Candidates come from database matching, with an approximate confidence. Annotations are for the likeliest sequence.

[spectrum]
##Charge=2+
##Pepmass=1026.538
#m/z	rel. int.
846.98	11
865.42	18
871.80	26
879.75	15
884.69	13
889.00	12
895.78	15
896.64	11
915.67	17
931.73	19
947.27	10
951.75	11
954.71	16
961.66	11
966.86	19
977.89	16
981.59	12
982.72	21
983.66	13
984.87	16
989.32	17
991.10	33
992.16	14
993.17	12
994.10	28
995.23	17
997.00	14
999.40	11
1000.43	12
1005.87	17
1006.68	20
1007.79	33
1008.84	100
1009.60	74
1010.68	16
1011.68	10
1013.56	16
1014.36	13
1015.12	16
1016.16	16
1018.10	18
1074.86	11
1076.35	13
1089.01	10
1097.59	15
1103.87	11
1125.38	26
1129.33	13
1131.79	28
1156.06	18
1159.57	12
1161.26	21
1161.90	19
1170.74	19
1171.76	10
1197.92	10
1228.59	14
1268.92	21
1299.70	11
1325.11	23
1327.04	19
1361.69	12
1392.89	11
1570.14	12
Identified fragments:
* 895.78 = y7
* 1008.84 = y8
* 1268.92 = y10
* 879.75 = b8-H2O
* 896.64 = y7 M+1
Suggested sequence: QNALVEELFLNYLTQEK
How sure: 90%
Also possible: none
Elemental formula: C93H146N22O30; Cleavages seen: 3 of 16; Protein's organism: Selaginella moellendorffii; Neutral mass: 2051.061 Da

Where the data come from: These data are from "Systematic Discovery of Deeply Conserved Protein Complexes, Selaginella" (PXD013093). Sample: Selaginella moellendorffii. The digest was prepared with trypsin. The mass spectrometer was Orbitrap Fusion Lumos. Fragment tolerance: 0.5 m/z.